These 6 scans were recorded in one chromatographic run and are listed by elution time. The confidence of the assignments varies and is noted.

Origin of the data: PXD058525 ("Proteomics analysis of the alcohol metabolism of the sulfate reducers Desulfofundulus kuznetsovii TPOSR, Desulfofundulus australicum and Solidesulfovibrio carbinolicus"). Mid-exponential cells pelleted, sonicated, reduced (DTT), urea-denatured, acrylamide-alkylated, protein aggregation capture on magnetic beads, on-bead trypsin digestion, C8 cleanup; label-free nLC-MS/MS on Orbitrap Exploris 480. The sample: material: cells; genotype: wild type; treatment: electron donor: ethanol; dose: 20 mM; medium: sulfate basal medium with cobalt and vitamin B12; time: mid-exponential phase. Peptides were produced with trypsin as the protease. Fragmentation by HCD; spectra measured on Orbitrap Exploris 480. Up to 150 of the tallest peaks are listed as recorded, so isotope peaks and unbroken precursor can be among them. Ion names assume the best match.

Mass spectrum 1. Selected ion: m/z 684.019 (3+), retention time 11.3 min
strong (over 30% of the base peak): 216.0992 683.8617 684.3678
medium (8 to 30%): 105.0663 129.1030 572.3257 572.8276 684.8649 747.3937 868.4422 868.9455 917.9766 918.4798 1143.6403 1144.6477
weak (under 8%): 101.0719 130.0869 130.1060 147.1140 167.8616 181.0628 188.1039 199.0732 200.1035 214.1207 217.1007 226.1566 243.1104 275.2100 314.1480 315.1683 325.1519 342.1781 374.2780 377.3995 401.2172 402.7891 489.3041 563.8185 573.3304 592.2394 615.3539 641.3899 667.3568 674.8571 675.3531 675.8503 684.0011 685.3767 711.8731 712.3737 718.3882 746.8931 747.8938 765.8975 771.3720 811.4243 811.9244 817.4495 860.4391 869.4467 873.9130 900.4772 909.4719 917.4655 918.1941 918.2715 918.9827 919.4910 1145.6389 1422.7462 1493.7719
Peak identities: immonium Q = 101.0719, y1-H2O = 129.1030, y1-NH3 = 130.0869, y1-H2O iso1 = 130.1060, y1 = 147.1140, a2 = 188.1039, b2-NH3 = 199.0732, internal-VN = 214.1207, b2 = 216.0992, b2 iso1 = 217.1007, internal-PK = 226.1566, y2 = 275.2100, b3 = 315.1683, internal-QVN = 342.1781, y3 = 374.2780, y4 = 489.3041, y10-NH3++ = 563.8185, y10++ = 572.3257, y10++ iso1 = 572.8276, y10++ iso2 = 573.3304, y6 = 718.3882, y13++ = 746.8931, y14++ = 811.4243, y14++ iso1 = 811.9244, y7 = 817.4495, y15++ = 868.4422, y15++ iso1 = 868.9455, y15++ iso2 = 869.4467, y8-H2O = 900.4772, y16++ = 917.9766, y16++ iso1 = 918.4798, y16++ iso2 = 918.9827, y16++ iso3 = 919.4910, y10 = 1143.6403, y10 iso1 = 1144.6477
Match: SQVNQ(deam)AYDPKTVNDDVKK
Probability correct: 35%
Alternatives: SQVNQAYDPKTVNDDVKK selected as M+1 [30%]; SQVN(deam)QAYDPKTVNDDVKK [20%]
Protein match: Outer membrane protein assembly factor BamA (bamA, A0A4P6HHS7); Precursor neutral mass: 2049.035 Da

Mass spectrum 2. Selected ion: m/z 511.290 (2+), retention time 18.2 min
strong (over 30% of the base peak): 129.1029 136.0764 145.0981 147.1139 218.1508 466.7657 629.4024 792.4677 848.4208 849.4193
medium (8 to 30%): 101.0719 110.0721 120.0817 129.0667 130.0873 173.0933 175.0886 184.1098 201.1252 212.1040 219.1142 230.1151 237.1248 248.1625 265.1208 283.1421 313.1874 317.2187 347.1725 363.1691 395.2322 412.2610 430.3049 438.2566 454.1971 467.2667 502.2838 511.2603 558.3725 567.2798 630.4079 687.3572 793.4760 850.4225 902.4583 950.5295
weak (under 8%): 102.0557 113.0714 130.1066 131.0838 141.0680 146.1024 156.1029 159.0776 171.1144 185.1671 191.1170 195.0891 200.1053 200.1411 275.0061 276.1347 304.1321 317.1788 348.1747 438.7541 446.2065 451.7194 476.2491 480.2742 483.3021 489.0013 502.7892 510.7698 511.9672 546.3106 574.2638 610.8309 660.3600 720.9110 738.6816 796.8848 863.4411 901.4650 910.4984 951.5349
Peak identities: a2 = 101.0719, b2 = 129.0667, y1-H2O = 129.1029, y1-NH3 = 130.0873, y1-H2O iso1 = 130.1066, internal-GT-CO = 131.0838, immonium Y = 136.0764, internal-GT-H2O = 141.0680, y1 = 147.1139, internal-GT = 159.0776, internal-VA = 171.1144, internal-AQ = 200.1053, y2-H2O = 200.1411, y2-NH3 = 201.1252, b3-H2O = 212.1040, y2 = 218.1508, b3 = 230.1151, internal-TY-CO = 237.1248, internal-TY = 265.1208, internal-AQL = 313.1874, y3 = 317.2187, internal-YAQ = 363.1691, internal-AQLV = 412.2610, y4 = 430.3049, y8-H2O++ = 438.2566, y8-H2O++ iso1 = 438.7541, b5-H2O = 446.2065, y9-H2O++ = 466.7657, y9-H2O++ iso1 = 467.2667, precursor-H2O++ = 502.2838, precursor-H2O++ iso1 = 502.7892, b6-H2O = 574.2638, y6 = 629.4024, y6 iso1 = 630.4079, b7-H2O = 687.3572, y7 = 792.4677, y7 iso1 = 793.4760, y9 = 950.5295, y9 iso1 = 951.5349
Match: AGTYAQLVAK
Probability correct: 99%
Chemical formula: C46H76N12O14; Monoisotopic mass: 1020.5604 Da; Backbone bonds with an ion: 8 of 9; Protein match: Large ribosomal subunit protein uL2 (rplB, A0A4P6HQK7); Precursor neutral mass: 1020.565 Da

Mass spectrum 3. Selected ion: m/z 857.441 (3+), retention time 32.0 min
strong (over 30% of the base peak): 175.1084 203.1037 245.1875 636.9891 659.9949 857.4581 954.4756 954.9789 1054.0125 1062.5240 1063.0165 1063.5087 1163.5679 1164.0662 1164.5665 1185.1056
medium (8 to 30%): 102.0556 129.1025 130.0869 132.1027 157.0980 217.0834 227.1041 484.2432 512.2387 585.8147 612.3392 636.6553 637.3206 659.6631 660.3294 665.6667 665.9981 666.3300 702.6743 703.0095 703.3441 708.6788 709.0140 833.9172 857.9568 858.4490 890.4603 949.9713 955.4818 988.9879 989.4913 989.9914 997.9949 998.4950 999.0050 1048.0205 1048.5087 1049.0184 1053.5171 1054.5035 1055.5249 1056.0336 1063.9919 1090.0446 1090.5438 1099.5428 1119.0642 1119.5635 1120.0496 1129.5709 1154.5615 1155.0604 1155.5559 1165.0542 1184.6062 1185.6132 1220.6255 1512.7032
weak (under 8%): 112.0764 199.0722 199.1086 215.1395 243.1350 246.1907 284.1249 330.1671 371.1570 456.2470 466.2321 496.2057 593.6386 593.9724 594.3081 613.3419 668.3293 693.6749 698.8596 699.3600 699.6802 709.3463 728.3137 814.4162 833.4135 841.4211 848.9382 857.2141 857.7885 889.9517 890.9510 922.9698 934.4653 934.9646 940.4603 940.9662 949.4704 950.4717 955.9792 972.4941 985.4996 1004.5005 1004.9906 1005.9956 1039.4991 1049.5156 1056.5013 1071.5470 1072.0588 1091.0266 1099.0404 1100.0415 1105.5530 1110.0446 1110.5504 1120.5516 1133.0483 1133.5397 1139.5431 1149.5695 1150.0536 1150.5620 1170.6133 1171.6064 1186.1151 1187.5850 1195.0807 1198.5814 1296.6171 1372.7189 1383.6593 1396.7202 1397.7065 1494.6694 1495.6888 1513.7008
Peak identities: immonium E = 102.0556, y1 = 132.1027, a2 = 175.1084, b2 = 203.1037, y2 = 245.1875, y2 iso1 = 246.1907, internal-PEG = 284.1249, internal-LES = 330.1671, internal-PEGS = 371.1570, b9++ = 456.2470, internal-PEGSI = 484.2432, internal-PEPGD = 496.2057, internal-PGDLE = 512.2387, internal-PEGSIK = 612.3392, internal-PEGSIK iso1 = 613.3419, b7-H2O = 668.3293, b18++ = 934.4653, b18++ iso1 = 934.9646, y9-H2O = 954.4756, y9-H2O iso1 = 955.4818, y9 = 972.4941, b20++ = 1055.5249, b20++ iso1 = 1056.0336, y20++ = 1071.5470, b21-H2O++ = 1090.0446, b21-H2O++ iso1 = 1090.5438, b21++ = 1099.0404, b21++ iso1 = 1099.5428, b21++ iso2 = 1100.0415, b22-H2O++ = 1154.5615, b22-H2O++ iso1 = 1155.0604, b22-H2O++ iso2 = 1155.5559, b22++ = 1163.5679, b22++ iso1 = 1164.0662, b22++ iso2 = 1164.5665, y22++ = 1184.6062, y22++ iso1 = 1185.1056, y22++ iso2 = 1185.6132, y22++ iso3 = 1186.1151, y11 = 1198.5814, b13 = 1372.7189
Match: TTPEGSIKPFEGKPEPGDLESELL
Probability correct: 99%
Chemical formula: C114H180N26O41; Monoisotopic mass: 2569.2799 Da; Backbone bonds with an ion: 10 of 23; Protein match: Adenylyl-sulfate reductase subunit beta (aprB, A0A4P6HNY9); Precursor neutral mass: 2569.301 Da

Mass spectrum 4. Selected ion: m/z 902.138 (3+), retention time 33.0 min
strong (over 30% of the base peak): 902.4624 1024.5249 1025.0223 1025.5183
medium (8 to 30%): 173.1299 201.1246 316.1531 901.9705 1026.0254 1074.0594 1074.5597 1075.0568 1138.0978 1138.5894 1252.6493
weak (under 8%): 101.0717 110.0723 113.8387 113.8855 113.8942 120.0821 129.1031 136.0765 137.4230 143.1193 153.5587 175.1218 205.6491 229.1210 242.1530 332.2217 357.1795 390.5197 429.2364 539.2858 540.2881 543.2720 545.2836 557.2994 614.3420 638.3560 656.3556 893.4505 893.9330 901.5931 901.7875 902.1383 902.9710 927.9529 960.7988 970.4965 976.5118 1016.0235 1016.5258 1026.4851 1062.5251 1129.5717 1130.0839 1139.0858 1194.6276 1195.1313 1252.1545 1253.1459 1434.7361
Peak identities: immonium Q = 101.0717, immonium F = 120.0821, immonium Y = 136.0765, a2 = 173.1299, y1 = 175.1218, b2 = 201.1246, internal-DL = 229.1210, internal-LQ = 242.1530, b3 = 316.1531, internal-DLQ = 357.1795, b4 = 429.2364, b5-H2O = 539.2858, b5-H2O iso1 = 540.2881, b5 = 557.2994, y5 = 614.3420, b6-H2O = 638.3560, b6 = 656.3556, y18-NH3++ = 1016.0235, y18-NH3++ iso1 = 1016.5258, y18++ = 1024.5249, y18++ iso1 = 1025.0223, y18++ iso2 = 1025.5183, y18++ iso3 = 1026.0254, y9 = 1062.5251, y19++ = 1074.0594, y19++ iso1 = 1074.5597, y19++ iso2 = 1075.0568, y20-NH3++ = 1129.5717, y20++ = 1138.0978, y20++ iso1 = 1138.5894, y20++ iso2 = 1139.0858, y21++ = 1194.6276, y21++ iso1 = 1195.1313, y22++ = 1252.1545, y22++ iso1 = 1252.6493, y22++ iso2 = 1253.1459
Match: TVDLQVPANSQFVLEGYVEPGERR selected as M+1
Probability correct: 90%
Chemical formula: C119H187N33O39; Monoisotopic mass: 2702.3664 Da; Backbone bonds with an ion: 8 of 23; Protein match: Menaquinone biosynthesis decarboxylase (C3Y92_10255, A0A4P6HLL4); Precursor neutral mass: 2703.392 Da (M+1 peak)

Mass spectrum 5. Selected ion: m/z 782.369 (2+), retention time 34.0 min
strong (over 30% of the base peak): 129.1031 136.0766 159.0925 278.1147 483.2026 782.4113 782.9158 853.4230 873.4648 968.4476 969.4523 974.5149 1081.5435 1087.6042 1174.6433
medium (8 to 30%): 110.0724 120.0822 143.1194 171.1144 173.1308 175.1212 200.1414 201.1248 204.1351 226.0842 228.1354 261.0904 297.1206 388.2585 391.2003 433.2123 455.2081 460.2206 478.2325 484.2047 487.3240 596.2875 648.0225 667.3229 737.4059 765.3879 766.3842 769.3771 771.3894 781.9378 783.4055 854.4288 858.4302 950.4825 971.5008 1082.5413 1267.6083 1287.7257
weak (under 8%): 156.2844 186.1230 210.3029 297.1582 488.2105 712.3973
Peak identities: immonium Y = 136.0766, immonium W = 159.0925, y1 = 175.1212, b3 = 226.0842, b4 = 297.1206, a5 = 455.2081, b5 = 483.2026, b5 iso1 = 484.2047, b6 = 596.2875, y6 = 667.3229, y8 = 853.4230, y8 iso1 = 854.4288, y9 = 968.4476, y9 iso1 = 969.4523, y10 = 1081.5435, y10 iso1 = 1082.5413, y11 = 1267.6083
Match: AN(-nh3)GAWLDSVNSGAYR
Probability correct: 70%
Precursor neutral mass: 1562.723 Da

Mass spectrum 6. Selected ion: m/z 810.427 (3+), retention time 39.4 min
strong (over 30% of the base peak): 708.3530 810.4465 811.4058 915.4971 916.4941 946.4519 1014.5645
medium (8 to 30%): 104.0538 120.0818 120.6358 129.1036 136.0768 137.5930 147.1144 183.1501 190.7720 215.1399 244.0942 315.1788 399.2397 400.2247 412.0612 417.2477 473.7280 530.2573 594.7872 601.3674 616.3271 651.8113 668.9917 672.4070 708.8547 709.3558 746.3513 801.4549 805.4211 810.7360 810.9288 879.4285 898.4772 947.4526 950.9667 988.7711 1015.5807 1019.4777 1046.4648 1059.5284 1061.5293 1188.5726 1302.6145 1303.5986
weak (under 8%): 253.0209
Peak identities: immonium F = 120.0818, y1-H2O = 129.1036, y1 = 147.1144, internal-EN = 244.0942, b3 = 315.1788, y4-H2O = 399.2397, y4-NH3 = 400.2247, y4 = 417.2477, b10++ = 473.7280, b12++ = 594.7872, y6 = 601.3674, b6 = 616.3271, b13++ = 651.8113, y7 = 672.4070, b14++ = 708.3530, b14++ iso1 = 708.8547, b14++ iso2 = 709.3558, y8 = 801.4549, b17++ = 879.4285, y9-NH3 = 898.4772, y9 = 915.4971, y9 iso1 = 916.4941, b10 = 946.4519, b10 iso1 = 947.4526, y10 = 1014.5645, b11 = 1059.5284, b12 = 1188.5726, b13 = 1302.6145
Match: RGTPGFSGADLENLVNEAALQAAK
Probability correct: 99%
Chemical formula: C104H169N31O36; Monoisotopic mass: 2428.2347 Da; Backbone bonds with an ion: 13 of 23; Protein match: ATP-dependent zinc metalloprotease FtsH (ftsH, A0A4V0YQY1); Precursor neutral mass: 2428.259 Da